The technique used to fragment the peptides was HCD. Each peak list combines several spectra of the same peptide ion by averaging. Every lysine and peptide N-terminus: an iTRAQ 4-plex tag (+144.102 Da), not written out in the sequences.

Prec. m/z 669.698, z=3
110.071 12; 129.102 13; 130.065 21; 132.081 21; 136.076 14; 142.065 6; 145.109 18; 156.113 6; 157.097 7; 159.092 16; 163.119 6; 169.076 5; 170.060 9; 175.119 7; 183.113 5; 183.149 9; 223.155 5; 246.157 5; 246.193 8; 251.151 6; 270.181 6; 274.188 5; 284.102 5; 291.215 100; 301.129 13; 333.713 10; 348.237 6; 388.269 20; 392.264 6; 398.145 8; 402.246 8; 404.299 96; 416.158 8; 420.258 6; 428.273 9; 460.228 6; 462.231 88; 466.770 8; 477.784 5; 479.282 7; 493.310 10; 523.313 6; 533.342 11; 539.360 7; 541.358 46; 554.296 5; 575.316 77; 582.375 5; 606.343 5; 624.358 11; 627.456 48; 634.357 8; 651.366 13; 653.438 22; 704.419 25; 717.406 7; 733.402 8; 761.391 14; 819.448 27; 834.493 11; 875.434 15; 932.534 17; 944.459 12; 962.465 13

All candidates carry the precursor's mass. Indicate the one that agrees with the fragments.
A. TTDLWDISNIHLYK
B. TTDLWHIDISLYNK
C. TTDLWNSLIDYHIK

C, i.e. TTDLWNSLIDYHIK.

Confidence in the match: 99%
Ions assigned: y1 (291.215), y2 (404.299), y3 (541.358), y4 (704.419), y5 (819.448), y6 (932.534), y6 2+ (466.770), y7 2+ (523.313), y12 3+ (554.296), b1 (246.157), b3 (462.231), b4 (575.316), b5 (761.391), b6 (875.434), b7 (962.465), y1-NH3 (274.188), b7-H2O (944.459), a5 (733.402), internal HI-CO (223.155), internal HI (251.151), internal WN (301.129), internal DYH (416.158), immonium H (110.071), immonium Y (136.076), immonium W (159.092), intact tag (145.109)